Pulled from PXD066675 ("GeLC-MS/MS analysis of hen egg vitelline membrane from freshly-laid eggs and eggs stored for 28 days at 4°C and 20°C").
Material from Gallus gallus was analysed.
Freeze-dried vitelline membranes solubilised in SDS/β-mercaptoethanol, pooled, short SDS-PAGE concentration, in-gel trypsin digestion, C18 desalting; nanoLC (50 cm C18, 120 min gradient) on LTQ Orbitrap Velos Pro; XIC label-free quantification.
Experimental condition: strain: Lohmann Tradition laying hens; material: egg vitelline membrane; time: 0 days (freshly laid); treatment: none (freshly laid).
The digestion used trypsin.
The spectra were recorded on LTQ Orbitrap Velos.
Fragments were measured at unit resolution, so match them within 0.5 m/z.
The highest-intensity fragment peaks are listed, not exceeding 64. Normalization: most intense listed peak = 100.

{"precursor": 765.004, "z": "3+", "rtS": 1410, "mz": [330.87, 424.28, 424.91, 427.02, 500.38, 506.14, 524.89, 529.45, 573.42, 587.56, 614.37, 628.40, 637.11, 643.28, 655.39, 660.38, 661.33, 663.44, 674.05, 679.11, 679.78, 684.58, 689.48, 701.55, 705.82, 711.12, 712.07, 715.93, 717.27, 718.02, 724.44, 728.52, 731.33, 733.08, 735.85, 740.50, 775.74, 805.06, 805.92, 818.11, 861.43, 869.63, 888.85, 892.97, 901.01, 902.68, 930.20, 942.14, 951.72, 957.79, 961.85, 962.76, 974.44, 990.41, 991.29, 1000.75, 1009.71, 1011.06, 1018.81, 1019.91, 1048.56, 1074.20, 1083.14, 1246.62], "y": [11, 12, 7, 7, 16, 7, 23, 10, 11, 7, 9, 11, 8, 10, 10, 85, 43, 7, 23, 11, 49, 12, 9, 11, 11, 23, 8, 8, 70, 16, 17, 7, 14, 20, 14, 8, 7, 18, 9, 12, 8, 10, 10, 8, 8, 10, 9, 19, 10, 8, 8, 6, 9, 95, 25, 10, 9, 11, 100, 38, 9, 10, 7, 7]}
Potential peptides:
1. GSLGPC(+57.02)LERC(+57.02)DSDADC(+57.02)PGAKK: 99%
Mods: carbamidomethylation on C6, carbamidomethylation on C10 and carbamidomethylation on C16
Matched intensity: 53%
Cleavages seen: 12 of 20
Protein match: WAP four-disulfide core domain 2 (WFDC2, A0A8V0YTD7)
Residues: 198-218
Organism: Gallus gallus
Stretches of unproven order: G1-S2, P5-C6, R9-D11, S12-D13, A14-D15, P17-G18, A19-K20
Peaks accounted for: y5 500.38, y6 660.38, y6 2+ 330.87, y10 1048.56, y10 2+ 524.89, y13 2+ 740.50, y14 2+ 805.06, y15 2+ 861.43, y17 2+ 990.41, y18 2+ 1018.81, y18 3+ 679.78, y19 3+ 717.27, b13 2+ 724.44, b18 2+ 974.44, b20 2+ 1074.20, y6-NH3 643.28, b11-H2O 2+ 614.37, y6 isotope 661.33